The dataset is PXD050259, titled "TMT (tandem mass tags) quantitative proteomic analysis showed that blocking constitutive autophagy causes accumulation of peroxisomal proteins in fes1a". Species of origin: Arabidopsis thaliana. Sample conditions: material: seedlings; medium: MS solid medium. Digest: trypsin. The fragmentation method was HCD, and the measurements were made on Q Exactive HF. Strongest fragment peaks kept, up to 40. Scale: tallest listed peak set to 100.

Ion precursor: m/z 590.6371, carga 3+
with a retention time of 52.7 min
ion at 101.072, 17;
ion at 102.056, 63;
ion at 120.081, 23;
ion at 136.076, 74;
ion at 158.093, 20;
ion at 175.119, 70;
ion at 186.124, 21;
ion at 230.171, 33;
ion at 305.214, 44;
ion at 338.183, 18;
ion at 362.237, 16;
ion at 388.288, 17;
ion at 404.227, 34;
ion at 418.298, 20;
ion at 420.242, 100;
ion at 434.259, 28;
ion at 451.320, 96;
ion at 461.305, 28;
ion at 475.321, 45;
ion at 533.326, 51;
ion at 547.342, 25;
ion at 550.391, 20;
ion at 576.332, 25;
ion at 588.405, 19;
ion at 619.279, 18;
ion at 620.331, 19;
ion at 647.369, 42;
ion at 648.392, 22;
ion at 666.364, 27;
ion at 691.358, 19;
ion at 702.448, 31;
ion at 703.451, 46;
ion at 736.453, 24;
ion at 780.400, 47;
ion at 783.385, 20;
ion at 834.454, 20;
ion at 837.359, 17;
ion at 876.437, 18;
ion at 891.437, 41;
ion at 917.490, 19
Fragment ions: 175.119 y1 +R, 338.183 y2 +Y, 666.364 y5 +SQI, 780.400 y6 +N, 420.242 b1 +[TMTpro]-D, 533.326 b2 +L, 647.369 b3 +N, 891.437 b5 +ED, 158.093 y1-NH3, 101.072 immonium Q, 102.056 immonium E, 136.076 immonium Y, 305.214 intact tag
Best candidate: [TMTpro]-DLNEDVNSQIYR
Assignment confidence: 0.99
Alternatives: n/a
Formula: C69[13C]7H121N19[15N]2O27
Explained intensity: 46%
Bonds covered: 8 of 11
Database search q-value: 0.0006
Observed mass: 1768.889 Da
Order taken from the database: E4-D5, S8-I10